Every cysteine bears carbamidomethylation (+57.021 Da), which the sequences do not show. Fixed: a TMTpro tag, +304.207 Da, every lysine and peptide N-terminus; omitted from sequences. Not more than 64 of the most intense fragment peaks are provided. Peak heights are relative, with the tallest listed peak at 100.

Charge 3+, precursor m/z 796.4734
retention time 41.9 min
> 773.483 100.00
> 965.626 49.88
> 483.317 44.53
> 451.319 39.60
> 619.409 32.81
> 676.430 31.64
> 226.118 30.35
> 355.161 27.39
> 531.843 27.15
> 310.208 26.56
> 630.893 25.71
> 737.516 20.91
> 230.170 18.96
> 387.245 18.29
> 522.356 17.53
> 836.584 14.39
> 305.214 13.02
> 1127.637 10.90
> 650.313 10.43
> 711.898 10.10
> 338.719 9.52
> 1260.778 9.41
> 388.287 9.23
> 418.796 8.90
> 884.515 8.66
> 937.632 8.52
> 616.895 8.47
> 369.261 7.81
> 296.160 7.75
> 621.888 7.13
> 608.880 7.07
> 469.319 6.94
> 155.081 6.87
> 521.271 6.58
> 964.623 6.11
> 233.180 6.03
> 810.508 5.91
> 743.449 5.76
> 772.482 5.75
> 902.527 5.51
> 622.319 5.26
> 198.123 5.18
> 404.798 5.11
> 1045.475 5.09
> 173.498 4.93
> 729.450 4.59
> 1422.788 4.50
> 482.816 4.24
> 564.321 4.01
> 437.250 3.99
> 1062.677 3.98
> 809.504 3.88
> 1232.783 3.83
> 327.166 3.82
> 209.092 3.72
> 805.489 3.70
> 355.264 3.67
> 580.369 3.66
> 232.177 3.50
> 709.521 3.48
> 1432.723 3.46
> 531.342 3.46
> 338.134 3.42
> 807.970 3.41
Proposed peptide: KVEPPTPQEPGPAK
Confidence in the match: 0.99
PTMs: only the fixed ones | Formula: C90[13C]21H182N20[15N]6O30 | Calculated monoisotopic mass: 2386.4042 Da | Error: -2.4 ppm | Backbone bonds with an ion: 12 of 13 | Species: Rattus norvegicus | Measured neutral mass: 2386.398 Da | Order taken from the database: P7-Q8
Assignments:
> 773.483 100.00 = y(5)
> 965.626 49.88 = b(3)
> 483.317 44.53 = b(3)++
> 451.319 39.60 = y(1)
> 619.409 32.81 = y(3)
> 676.430 31.64 = y(4)
> 226.118 30.35 = internal PQ
> 355.161 27.39 = internal PQE
> 531.843 27.15 = b(4)++
> 310.208 26.56 = y(3)++
> 630.893 25.71 = b(6)++
> 737.516 20.91 = b(1)
> 230.170 18.96 = n/a
> 387.245 18.29 = y(5)++
> 522.356 17.53 = y(2)
> 836.584 14.39 = b(2)
> 305.214 13.02 = tag ion
> 1127.637 10.90 = y(8)
> 650.313 10.43 = internal PPTPQE
> 711.898 10.10 = y(11)++
> 338.719 9.52 = y(4)++
> 1260.778 9.41 = b(6)
> 388.287 9.23 = n/a
> 418.796 8.90 = b(2)++
> 884.515 8.66 = y(6)-H2O
> 937.632 8.52 = a(3)
> 616.895 8.47 = n/a
> 369.261 7.81 = b(1)++
> 296.160 7.75 = internal PPT
> 621.888 7.13 = b(6)-H2O++
> 608.880 7.07 = n/a
> 469.319 6.94 = n/a
> 155.081 6.87 = internal PG
> 521.271 6.58 = internal PPTPQ
> 964.623 6.11 = n/a
> 233.180 6.03 = n/a
> 810.508 5.91 = n/a
> 743.449 5.76 = b(8)++
> 772.482 5.75 = n/a
> 902.527 5.51 = y(6)
> 622.319 5.26 = n/a
> 198.123 5.18 = internal PQ-CO
> 404.798 5.11 = n/a
> 1045.475 5.09 = n/a
> 173.498 4.93 = n/a
> 729.450 4.59 = n/a
> 1422.788 4.50 = y(11)
> 482.816 4.24 = n/a
> 564.321 4.01 = y(8)++
> 437.250 3.99 = n/a
> 1062.677 3.98 = b(4)
> 809.504 3.88 = n/a
> 1232.783 3.83 = a(6)
> 327.166 3.82 = internal TPQ
> 209.092 3.72 = n/a
> 805.489 3.70 = n/a
> 355.264 3.67 = n/a
> 580.369 3.66 = b(5)++
> 232.177 3.50 = n/a
> 709.521 3.48 = a(1)
> 1432.723 3.46 = n/a
> 531.342 3.46 = n/a
> 338.134 3.42 = n/a
> 807.970 3.41 = b(9)++

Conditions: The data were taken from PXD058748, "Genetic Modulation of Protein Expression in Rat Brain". Taxonomy: Rattus norvegicus. Experimental condition: material: whole brain. Digestion of the proteins employed trypsin. Fragmentation: HCD; instrument: Orbitrap Fusion.